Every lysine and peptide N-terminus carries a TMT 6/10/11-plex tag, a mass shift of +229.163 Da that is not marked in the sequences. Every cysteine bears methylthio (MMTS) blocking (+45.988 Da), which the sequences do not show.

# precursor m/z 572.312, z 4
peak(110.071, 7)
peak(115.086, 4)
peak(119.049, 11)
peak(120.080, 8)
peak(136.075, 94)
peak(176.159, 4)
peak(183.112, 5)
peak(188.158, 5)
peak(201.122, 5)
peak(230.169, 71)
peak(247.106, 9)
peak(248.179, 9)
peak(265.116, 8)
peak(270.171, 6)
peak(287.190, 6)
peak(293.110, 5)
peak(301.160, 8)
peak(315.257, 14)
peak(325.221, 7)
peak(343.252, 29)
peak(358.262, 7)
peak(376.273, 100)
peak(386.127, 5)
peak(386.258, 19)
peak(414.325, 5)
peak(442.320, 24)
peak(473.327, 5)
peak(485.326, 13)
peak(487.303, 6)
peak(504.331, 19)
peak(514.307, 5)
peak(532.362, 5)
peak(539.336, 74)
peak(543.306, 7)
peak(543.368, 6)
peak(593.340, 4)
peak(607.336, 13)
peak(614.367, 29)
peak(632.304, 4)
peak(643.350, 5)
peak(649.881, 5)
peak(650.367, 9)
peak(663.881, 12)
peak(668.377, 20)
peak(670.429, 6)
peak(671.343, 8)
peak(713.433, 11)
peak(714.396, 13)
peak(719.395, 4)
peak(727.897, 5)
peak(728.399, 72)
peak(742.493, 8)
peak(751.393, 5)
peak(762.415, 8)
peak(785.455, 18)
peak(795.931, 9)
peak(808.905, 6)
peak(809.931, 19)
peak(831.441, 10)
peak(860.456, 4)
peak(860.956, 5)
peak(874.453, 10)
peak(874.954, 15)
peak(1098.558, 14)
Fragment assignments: 376.273 [y1 +K], 539.336 [y2 +Y], 270.171 [y2(2+)], 668.377 [y3 +E], 831.441 [y4 +Y], 751.393 [y10(2+)], 808.905 [y11(2+) +D], 343.252 [b1 +L], 442.320 [b2 +V], 670.429 [b4 +EV], 785.455 [b5 +D], 543.306 [b8(2+) +SGR], 607.336 [b9(2+) +Q], 663.881 [b10(2+) +I], 728.399 [b11(2+) +E], 809.931 [b12(2+) +Y], 874.453 [b13(2+) +E], 358.262 [y1-H2O], 650.367 [y3-H2O], 719.395 [b11-H2O(2+)], 315.257 [a1], 414.325 [a2], 543.368 [a3], 265.116 [internal EY-CO], 293.110 [internal EY], 301.160 [internal SGR], 136.075 [imm Y], 230.169 [whole tag], 874.954 [b13(2+) iso1]
Best hit: LVEVDSGRQIEYEYK (99%)
Modified residues: only the fixed ones | Formula: C97[13C]8H166N22[15N]2O32 | Monoisotopic mass: 2285.2309 Da | Cleavages seen: 11 of 14 | Precursor neutral mass: 2285.219 Da

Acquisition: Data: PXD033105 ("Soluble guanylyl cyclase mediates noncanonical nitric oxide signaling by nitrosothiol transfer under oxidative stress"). Organisms in this study: Mus musculus and Rattus norvegicus. The sample was digested using trypsin. Recorded on Q Exactive HF.